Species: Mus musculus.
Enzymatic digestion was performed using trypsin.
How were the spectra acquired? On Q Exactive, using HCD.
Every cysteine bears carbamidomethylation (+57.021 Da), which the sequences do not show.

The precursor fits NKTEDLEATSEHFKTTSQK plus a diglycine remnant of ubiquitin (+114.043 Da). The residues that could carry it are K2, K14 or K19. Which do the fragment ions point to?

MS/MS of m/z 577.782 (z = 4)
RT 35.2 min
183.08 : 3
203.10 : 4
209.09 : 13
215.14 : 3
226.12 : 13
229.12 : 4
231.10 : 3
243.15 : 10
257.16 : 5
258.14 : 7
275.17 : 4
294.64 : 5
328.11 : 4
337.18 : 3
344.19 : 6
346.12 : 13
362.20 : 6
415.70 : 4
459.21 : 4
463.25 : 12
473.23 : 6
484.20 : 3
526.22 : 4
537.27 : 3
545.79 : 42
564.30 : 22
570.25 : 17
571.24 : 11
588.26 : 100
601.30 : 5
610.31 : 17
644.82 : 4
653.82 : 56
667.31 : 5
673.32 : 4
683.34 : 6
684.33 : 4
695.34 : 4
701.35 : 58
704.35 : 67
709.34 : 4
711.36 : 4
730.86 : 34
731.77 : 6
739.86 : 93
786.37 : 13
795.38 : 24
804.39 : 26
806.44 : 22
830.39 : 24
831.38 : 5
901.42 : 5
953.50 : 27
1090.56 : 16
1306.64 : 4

Site assignment: K14 (NKTEDLEATSEHFK[GG]TTSQK). y(3) at 362.20, y(4) at 463.25 and y(5) at 564.30: consistent with K14, not with K19. The evidence from b(5) at 588.26, y(11)^2 at 704.35 and y(12)^2 at 739.86 fits K14 and not K2.

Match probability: 99%
Peak labels: b(5) = 588.26 | y(12)^2 = 739.86 | y(11)^2 = 704.35 | b(6) = 701.35 | y(10)^2 = 653.82 | y(8)^2 = 545.79 | y(12)-H2O^2 = 730.86 | y(7) = 953.50 | y(13)^2 = 804.39 | y(13)-H2O^2 = 795.38 | b(7) = 830.39 | y(5) = 564.30 | y(6) = 806.44 | y(9)^2 = 610.31 | b(5)-H2O = 570.25 | y(8) = 1090.56 | b(2)-NH3 = 226.12 | internal TED = 346.12 | y(4) = 463.25 | b(2) = 243.15 | y(2)-NH3 = 258.14 | y(3) = 362.20 | b(3) = 344.19 | b(4) = 473.23 | b(6)-H2O = 683.34 | y(9)-H2O^2 = 601.30 | b(8) = 901.42 | b(5)^2 = 294.64 | y(2)-H2O = 257.16 | b(7)^2 = 415.70 | internal DL = 229.12 | y(10) = 1306.64 | internal TT = 203.10 | y(2) = 275.17 | y(11)-H2O^2 = 695.34 | internal TED-H2O = 328.11 | internal TEDL = 459.21 | y(10)-H2O^2 = 644.82 | y(8)-NH3^2 = 537.27 | internal TE = 231.10